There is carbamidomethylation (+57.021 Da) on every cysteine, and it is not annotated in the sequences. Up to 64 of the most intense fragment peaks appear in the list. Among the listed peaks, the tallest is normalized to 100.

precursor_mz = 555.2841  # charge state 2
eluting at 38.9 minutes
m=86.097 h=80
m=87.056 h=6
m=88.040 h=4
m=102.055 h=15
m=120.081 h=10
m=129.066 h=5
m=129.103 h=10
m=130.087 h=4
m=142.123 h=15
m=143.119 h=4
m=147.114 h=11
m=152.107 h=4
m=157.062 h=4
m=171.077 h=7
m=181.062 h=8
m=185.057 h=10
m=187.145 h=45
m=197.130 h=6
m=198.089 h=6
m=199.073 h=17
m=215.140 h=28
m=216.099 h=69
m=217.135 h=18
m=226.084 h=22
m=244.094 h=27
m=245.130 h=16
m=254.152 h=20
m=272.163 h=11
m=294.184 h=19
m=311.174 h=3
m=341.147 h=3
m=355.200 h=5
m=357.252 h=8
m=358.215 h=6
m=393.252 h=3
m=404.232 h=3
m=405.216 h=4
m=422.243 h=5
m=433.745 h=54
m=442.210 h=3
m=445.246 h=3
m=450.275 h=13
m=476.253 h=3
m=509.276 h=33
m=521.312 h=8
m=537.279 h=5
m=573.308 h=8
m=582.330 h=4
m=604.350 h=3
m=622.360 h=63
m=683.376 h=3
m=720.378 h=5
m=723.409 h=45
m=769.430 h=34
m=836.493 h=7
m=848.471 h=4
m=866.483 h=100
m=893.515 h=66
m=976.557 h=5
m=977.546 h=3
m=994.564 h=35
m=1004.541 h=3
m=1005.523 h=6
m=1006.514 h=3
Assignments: {"y7+": 866.483, "immonium L/I": 86.097, "a2+": 216.099, "y5+": 622.360, "y7++": 433.745, "y6+": 769.430, "y4+": 509.276, "b2+": 244.094, "b2-H2O+": 226.084, "y2+": 294.184, "int PF-CO": 217.135, "int PF": 245.130, "immonium E": 102.055, "y1+": 147.114, "y1-H2O+": 129.103, "immonium F": 120.081, "int PFLSQ": 573.308, "int PFL": 358.215, "a1+": 87.056, "int PFLSQF": 720.378, "y3+": 422.243, "y7-H2O+": 848.471, "y1-NH3+": 130.087, "y3-NH3+": 405.216, "y5-H2O+": 604.350, "b3+": 341.147, "int PFLS": 445.246, "y3-H2O+": 404.232, "int FLSQ": 476.253}
Best hit: NEPFLSQFK 99%
Formula: C52H76N12O15
Theoretical neutral mass: 1108.5553 Da
Intensity explained: 60%
Bonds covered: 7 of 8
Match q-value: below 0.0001
Order taken from the database: N1-E2
Probably mixed in: ITGLTTAGVFK (2+, m/z 554.32): b2+ 215.140, b3+ 272.163, y3+ 393.252, y4+ 450.275, y5+ 521.312, y7+ 723.409, y8+ 836.493, y9+ 893.515, y10+ 994.564

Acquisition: The biological material was derived from Prevotella intermedia ATCC 25611 = DSM 20706. Conditions of this sample: strain: ATCC 25611. Proteins were cut into peptides with trypsin. The peptides were measured on Orbitrap Fusion Lumos.